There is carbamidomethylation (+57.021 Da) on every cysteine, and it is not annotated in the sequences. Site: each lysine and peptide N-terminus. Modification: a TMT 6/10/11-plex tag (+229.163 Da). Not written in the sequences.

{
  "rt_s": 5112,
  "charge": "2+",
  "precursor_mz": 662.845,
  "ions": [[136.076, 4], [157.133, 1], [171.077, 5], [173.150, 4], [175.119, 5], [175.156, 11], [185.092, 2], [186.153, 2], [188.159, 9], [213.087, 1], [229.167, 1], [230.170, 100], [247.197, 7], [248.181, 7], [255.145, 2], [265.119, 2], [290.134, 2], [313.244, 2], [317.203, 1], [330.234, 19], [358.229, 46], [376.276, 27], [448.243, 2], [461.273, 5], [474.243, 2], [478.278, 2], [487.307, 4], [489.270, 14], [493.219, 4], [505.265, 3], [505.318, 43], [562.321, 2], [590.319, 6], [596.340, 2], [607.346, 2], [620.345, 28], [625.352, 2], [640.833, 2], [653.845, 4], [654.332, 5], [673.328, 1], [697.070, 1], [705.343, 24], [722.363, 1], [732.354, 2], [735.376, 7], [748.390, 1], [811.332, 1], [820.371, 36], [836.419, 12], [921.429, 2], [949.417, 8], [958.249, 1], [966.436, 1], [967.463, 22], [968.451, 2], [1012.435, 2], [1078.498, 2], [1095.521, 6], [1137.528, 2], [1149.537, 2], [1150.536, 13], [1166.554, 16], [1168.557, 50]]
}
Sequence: QMTDDEK [99%]
Formula: C49[13C]8H95N11[15N]2O20S; Monoisotopic mass: 1323.6746 Da; Matched intensity: 68%; Protein: Tryptophan--tRNA ligase, cytoplasmic (WARS1, P23381); Residues: 194-200; Organism: Homo sapiens; Termini: one end was not made by the enzyme; Stretches of unproven order: none
What each peak is: [(230.17, "tag ion"), (358.23, "b1"), (505.32, "y2"), (820.37, "b5"), (620.35, "y3"), (376.28, "y1"), (705.34, "b4"), (967.46, "y6"), (330.23, "a1"), (489.27, "b2"), (836.42, "y5"), (949.42, "b6"), (735.38, "y4"), (590.32, "b3"), (654.33, "prec-NH3++"), (461.27, "a2"), (487.31, "y2-H2O"), (653.85, "prec-H2O++"), (562.32, "a3")]

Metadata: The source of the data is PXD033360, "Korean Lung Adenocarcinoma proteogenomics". This sample is of Homo sapiens origin. The sample: material: lung tissue; clinical group: never-smoker lung adenocarcinoma without EGFR or ALK alteration; extract: tryptic peptides, high-pH reversed-phase fraction, global proteome; fraction: 10. Digestion protease: trypsin. The measurements used Q Exactive as the mass spectrometer and HCD for fragmentation.